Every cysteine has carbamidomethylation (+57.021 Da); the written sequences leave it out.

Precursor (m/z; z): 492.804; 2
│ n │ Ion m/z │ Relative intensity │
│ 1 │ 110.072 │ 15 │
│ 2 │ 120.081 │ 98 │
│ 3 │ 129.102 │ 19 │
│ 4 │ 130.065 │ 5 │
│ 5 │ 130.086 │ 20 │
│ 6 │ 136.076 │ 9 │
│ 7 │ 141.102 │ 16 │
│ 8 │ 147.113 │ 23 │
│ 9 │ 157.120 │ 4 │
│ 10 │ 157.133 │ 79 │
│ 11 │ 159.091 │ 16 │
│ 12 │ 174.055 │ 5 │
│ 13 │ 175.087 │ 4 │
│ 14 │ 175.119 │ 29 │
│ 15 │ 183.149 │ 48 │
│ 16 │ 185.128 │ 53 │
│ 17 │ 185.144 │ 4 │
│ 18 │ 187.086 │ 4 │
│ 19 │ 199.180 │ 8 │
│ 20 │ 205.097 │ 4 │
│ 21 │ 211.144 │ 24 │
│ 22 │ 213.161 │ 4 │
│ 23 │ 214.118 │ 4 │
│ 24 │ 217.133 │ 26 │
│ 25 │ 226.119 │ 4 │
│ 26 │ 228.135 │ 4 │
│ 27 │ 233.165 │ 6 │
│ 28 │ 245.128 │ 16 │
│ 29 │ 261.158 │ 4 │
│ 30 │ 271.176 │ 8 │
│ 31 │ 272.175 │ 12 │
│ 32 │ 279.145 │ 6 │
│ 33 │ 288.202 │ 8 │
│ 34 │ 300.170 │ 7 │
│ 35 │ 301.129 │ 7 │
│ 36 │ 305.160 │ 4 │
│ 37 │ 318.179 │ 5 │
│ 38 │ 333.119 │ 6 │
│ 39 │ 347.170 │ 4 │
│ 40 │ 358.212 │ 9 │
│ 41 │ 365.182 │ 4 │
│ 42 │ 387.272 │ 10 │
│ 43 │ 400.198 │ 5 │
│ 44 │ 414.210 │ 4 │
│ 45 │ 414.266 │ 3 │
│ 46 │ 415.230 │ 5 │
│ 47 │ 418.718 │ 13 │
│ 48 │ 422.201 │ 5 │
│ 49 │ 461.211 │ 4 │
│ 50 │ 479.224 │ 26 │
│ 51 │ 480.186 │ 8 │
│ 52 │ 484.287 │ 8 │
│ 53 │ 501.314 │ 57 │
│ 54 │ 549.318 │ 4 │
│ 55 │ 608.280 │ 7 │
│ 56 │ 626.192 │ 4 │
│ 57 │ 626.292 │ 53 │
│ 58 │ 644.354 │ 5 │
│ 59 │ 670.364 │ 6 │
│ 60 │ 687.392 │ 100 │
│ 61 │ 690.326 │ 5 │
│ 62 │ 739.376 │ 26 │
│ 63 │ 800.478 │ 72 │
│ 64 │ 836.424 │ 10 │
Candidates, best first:
1) ALLWNVLR (confidence 99%)
PTMs: none; Calculated monoisotopic mass: 983.5916 Da; Share of listed intensity explained: 46%; Cleavages seen: 6 of 7; Organism: Homo sapiens; Precursor neutral mass: 983.593 Da; Peptide ends: one end was not made by the enzyme
Annotation: 157.13 = a2, 159.09 = imm. W, 175.12 = y1, 185.13 = b2, 213.16 = internal VL, 214.12 = internal NV, 271.18 = y2-NH3, 272.18 = internal LW-CO, 288.20 = y2, 300.17 = internal LW, 301.13 = internal WN, 387.27 = y3, 400.20 = internal WNV, 414.21 = internal LWN, 484.29 = b4, 501.31 = y4, 670.36 = y5-NH3, 687.39 = y5, 800.48 = y6

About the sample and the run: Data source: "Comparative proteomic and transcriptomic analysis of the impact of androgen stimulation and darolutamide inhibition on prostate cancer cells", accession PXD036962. Sample origin: Homo sapiens. Androgen-sensitive VCaP prostate cancer cells were stimulated with the synthetic androgen R1881 and treated with the AR antagonist darolutamide, and profiled by label-free proteomics at two time points. The study compares protein responses with transcript responses to androgen stimulation and AR inhibition. Sample conditions: strain: VCaP; material: prostate cancer cell line. Peptides were generated by digestion with trypsin. Fragmentation by HCD; spectra measured on Q Exactive Plus.